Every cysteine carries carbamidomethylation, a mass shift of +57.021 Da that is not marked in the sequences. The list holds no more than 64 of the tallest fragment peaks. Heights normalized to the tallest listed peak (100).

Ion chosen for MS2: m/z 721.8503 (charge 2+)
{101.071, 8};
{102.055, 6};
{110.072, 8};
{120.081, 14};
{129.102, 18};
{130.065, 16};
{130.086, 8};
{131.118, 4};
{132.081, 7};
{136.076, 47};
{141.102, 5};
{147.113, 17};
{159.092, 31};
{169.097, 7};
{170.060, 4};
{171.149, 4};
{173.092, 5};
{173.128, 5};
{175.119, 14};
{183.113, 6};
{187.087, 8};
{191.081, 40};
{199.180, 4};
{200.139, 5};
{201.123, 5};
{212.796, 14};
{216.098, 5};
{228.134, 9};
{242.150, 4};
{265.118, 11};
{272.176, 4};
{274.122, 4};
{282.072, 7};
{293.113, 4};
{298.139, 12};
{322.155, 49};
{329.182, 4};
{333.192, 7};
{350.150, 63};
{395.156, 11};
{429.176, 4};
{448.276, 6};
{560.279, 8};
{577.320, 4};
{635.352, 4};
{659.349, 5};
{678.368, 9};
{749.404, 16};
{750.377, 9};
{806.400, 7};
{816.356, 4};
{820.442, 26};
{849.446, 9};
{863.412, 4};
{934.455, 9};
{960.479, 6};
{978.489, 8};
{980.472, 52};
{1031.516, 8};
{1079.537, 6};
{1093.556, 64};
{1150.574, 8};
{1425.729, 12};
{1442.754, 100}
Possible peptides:
1. YWLCAATETSIK 99%
Mods: only the fixed ones
Molecular formula: C65H99N15O20S
Monoisotopic mass: 1441.6912 Da
Error: -3.5 ppm
Explained intensity: 49%
Neutral mass: 1441.686 Da
Ions assigned: E immonium = 102.055, y(1)-H2O = 129.102, y(1)-NH3 = 130.086, Y immonium = 136.076, y(1) = 147.113, W immonium = 159.092, internal AT = 173.092, internal SI-CO = 173.128, internal SI-H2O = 183.113, internal SI = 201.123, internal LC = 274.122, a(2) = 322.155, b(2) = 350.150, y(4) = 448.276, y(5) = 577.320, y(6) = 678.368, y(7) = 749.404, y(8) = 820.442, y(9) = 980.472, y(10) = 1093.556

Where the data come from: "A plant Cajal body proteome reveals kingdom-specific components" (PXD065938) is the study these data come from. The sample was obtained from Nicotiana benthamiana. Experimental condition: material: leaf; extract: streptavidin-enriched biotinylated proteins; treatment: biotin labelling; method: Q Exactive HF, top7; pooled peak list. enzyme=trypsin. Where isotope peaks gave a fragment's charge, it was converted to its singly charged m/z.